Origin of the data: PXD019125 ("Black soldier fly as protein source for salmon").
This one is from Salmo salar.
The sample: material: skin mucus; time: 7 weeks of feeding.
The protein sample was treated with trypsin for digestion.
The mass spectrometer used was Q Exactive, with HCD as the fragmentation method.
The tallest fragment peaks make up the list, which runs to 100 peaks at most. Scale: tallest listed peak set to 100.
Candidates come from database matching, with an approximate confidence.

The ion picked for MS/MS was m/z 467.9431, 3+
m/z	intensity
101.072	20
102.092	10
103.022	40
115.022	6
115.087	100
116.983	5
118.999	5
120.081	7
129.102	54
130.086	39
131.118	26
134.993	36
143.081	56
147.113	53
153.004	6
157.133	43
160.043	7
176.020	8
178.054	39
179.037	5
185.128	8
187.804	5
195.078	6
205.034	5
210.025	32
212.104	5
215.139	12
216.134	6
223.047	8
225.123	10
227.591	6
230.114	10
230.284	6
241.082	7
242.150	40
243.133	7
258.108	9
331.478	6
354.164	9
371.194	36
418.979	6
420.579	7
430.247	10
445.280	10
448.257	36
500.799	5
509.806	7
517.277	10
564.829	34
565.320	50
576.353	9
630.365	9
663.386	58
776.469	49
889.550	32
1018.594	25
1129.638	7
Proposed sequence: AALQELLSKGMIK [99%]
PTMs: none
Molecular formula: C62H112N16O18S
Error: +1.0 ppm
Bond coverage: 8 of 12
Precursor neutral mass: 1400.807 Da
What each peak is:
101.072	imm(Q)
115.087	a2
129.102	y1-H2O
130.086	y1-NH3
143.081	b2
147.113	y1
157.133	int. AL-CO
185.128	int. AL
215.139	int. EL-CO
216.134	int. SK
225.123	int. EL-H2O
230.114	int. QE-CO
242.150	int. LQ
243.133	int. EL
258.108	int. QE
371.194	int. LQE
430.247	y4-H2O
445.280	y8++
448.257	y4
500.799	y9-H2O++
509.806	y9++
564.829	y10-H2O++
565.320	y10-NH3++
576.353	y5
630.365	y11++
663.386	y6
776.469	y7
889.550	y8
1018.594	y9
1129.638	y10-NH3